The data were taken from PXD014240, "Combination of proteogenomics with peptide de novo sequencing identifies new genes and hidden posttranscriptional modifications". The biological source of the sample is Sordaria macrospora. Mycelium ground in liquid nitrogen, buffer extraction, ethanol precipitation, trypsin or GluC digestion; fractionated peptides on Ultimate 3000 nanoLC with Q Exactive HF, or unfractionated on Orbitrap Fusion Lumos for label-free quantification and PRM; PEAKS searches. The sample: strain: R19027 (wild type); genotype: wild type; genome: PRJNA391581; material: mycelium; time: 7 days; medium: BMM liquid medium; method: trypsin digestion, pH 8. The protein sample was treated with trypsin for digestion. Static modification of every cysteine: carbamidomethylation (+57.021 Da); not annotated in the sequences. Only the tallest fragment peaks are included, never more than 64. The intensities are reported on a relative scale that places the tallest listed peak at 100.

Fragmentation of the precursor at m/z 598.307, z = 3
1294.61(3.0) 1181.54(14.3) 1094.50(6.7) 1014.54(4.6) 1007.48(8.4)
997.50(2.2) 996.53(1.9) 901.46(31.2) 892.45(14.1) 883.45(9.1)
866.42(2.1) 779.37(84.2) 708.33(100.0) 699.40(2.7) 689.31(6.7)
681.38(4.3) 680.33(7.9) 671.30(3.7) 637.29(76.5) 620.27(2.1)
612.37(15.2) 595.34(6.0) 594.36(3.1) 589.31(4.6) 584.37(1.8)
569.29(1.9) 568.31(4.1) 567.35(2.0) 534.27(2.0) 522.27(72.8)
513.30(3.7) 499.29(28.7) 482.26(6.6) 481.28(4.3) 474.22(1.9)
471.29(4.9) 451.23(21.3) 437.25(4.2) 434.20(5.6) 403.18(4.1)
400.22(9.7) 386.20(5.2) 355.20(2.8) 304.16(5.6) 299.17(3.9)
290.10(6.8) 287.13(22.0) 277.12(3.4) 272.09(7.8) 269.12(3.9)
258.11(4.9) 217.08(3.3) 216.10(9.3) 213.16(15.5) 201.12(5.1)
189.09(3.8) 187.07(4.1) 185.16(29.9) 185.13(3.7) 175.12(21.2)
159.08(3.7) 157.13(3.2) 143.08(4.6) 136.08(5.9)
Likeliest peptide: VITNALSSDLAADAFER
Assignment confidence: confident
PTMs: none
Elemental formula: C77H125N21O28
Explained intensity: 90%
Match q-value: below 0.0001
Protein: Fe2OG dioxygenase domain-containing protein (SMACR_07642, A0A8S9A0T8)
Species: Sordaria macrospora
Neutral mass: 1791.899 Da
Fragment assignments:
143.08	int(AA)
157.13	int(AL-CO)
159.08	int(AD-CO)
175.12	y1
185.13	int(AL)
185.16	a2
187.07	int(AD)
201.12	int(LS)
213.16	b2
216.10	int(TN)
258.11	int(AAD)
272.09	int(SSD-H2O)
277.12	int(FE)
287.13	y2-NH3
290.10	int(SSD)
299.17	int(NAL)
304.16	y2
386.20	int(NALS)
400.22	int(ITNA)
403.18	int(LSSD)
434.20	y3-NH3
451.23	y3
471.29	a5
481.28	b5-H2O
482.26	b5-NH3
499.29	b5
522.27	y4
584.37	a6
594.36	b6-H2O
595.34	b6-NH3
612.37	b6
620.27	y5-NH3
637.29	y5
699.40	b7
708.33	y6
779.37	y7
883.45	b9-H2O
892.45	y8
901.46	b9
996.53	b10-H2O
1007.48	y9
1014.54	b10
1094.50	y10
1181.54	y11